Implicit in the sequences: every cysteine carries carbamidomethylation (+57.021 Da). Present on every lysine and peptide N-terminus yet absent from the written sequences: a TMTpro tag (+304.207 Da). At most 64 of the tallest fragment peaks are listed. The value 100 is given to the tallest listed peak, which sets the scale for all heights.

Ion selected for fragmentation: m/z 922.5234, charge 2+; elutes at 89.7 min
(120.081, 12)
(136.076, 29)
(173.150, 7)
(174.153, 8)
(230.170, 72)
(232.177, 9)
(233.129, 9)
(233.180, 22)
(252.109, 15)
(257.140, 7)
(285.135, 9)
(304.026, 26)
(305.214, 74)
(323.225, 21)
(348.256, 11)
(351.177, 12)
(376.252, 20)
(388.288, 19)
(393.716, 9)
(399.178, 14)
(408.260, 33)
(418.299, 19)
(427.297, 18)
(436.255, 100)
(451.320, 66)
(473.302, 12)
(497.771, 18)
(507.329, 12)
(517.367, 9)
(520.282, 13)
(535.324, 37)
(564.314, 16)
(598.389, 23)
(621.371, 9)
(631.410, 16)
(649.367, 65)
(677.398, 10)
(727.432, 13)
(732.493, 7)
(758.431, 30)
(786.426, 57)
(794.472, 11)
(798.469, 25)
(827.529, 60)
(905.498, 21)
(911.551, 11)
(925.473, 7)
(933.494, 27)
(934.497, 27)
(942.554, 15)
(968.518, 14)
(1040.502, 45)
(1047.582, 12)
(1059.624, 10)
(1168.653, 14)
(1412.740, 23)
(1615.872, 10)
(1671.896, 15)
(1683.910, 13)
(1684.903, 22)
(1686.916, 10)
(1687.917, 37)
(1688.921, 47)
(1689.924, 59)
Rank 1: MVNHFIAEFK (almost certain, 99%)
Modifications: only the fixed ones
Monoisotopic mass: 1843.0312 Da
Matched intensity: 44%
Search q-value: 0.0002
Precursor neutral mass: 1843.032 Da
Residues whose order the peaks leave open: none
Matched peaks: Imm-F = 120.081; cleaved tag = 305.214; int VNH = 351.177; int NHF = 399.178; a1 = 408.260; b1 = 436.255; y1 = 451.320; a2 = 507.329; b2 = 535.324; y2 = 598.389; a3 = 621.371; b3 = 649.367; y3 = 727.432; a4 = 758.431; b4 = 786.426; y4 = 798.469; a5 = 905.498; y5 = 911.551; b5 = 933.494; b5 13C = 934.497

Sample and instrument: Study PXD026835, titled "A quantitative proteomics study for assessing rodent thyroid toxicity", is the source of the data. Source species: Rattus norvegicus. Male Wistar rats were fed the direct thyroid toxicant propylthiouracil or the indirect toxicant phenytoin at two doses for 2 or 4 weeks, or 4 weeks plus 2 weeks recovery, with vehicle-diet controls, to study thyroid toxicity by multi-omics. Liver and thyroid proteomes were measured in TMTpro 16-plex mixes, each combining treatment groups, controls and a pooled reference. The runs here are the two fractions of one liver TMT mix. Recorded for this sample: strain: Wistar (RjHan:WI), male; material: liver; fraction: 1. Protease used: trypsin. Fragmentation: HCD; instrument: Q Exactive HF.